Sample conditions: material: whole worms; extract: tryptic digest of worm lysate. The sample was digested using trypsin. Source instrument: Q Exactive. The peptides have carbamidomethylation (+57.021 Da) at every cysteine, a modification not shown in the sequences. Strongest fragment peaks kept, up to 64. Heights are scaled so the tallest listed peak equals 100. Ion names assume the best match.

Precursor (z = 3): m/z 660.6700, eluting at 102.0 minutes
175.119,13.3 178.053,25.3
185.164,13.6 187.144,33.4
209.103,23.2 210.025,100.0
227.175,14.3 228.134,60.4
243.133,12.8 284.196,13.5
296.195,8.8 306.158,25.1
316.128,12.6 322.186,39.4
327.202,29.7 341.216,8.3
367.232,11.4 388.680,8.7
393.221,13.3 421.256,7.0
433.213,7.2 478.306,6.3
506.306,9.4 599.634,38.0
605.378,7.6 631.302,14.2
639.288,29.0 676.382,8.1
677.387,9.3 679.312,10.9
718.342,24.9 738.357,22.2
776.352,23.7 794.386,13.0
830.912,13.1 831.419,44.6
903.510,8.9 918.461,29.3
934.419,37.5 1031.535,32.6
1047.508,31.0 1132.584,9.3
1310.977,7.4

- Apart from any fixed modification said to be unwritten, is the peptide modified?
  Modifications to report: none.

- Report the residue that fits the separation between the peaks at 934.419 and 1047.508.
  With a residue mass of 113.084, leucine or isoleucine (L/I) matches the gap of 113.089.

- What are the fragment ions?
  175.119 [y_1+] | 209.103 [y_3-H2O++] | 284.196 [internal ALV] | 306.158 [y_2+] | 322.186 [b_3+] | 341.216 [internal LVQ] | 388.680 [y_6++] | 393.221 [b_4+] | 421.256 [internal HALV] | 506.306 [b_5+] | 605.378 [b_6+] | 639.288 [y_5+] | 679.312 [y_12-H2O++] | 776.352 [y_6+] | 794.386 [y_14++] | 934.419 [y_8+] | 1047.508 [y_9+]

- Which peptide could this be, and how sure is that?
  ALHALVQEALGTHGFEMR, probable, 90%

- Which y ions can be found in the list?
  y1, y2, y5, y6, y8, y9 and y14.

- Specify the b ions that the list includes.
  b3, b4, b5 and b6.

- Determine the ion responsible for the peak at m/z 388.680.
  Peak m/z 388.680 -> y_6++: the last 6 residues (HGFEMR), charge 2+.

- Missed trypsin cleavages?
  No missed sites.